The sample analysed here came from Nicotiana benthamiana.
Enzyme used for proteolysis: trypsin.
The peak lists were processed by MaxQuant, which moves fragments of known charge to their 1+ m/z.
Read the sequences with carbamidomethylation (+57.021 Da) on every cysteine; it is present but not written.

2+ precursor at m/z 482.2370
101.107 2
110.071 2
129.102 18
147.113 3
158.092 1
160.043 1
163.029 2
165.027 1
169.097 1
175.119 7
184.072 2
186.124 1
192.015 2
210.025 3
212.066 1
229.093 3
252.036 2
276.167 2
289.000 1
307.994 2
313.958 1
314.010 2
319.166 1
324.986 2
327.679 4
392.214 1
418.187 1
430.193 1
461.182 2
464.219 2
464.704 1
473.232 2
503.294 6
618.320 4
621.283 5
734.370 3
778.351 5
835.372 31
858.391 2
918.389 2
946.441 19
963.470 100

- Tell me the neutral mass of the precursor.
  962.459 Da. Working: subtract the proton mass 1.00728 from the m/z, then multiply by 2.

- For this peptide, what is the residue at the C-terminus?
  R, that is, arginine.

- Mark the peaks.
  175.119,y1+ +R
276.167,y2+ +T
503.294,y4+ +QV
618.320,y5+ +D
778.351,y6+ +C
835.372,y7+ +G
418.187,y7++
186.124,b2+ +KG
461.182,b4+ +CD
158.092,y1-NH3+
169.097,b2-NH3+
101.107,a1+
473.232,p-H2O++
963.470,p+

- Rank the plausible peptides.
  KGCDQVTR
Conf.: 99%

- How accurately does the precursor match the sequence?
  The theoretical m/z is 482.2375, which gives an error of -1.0 ppm.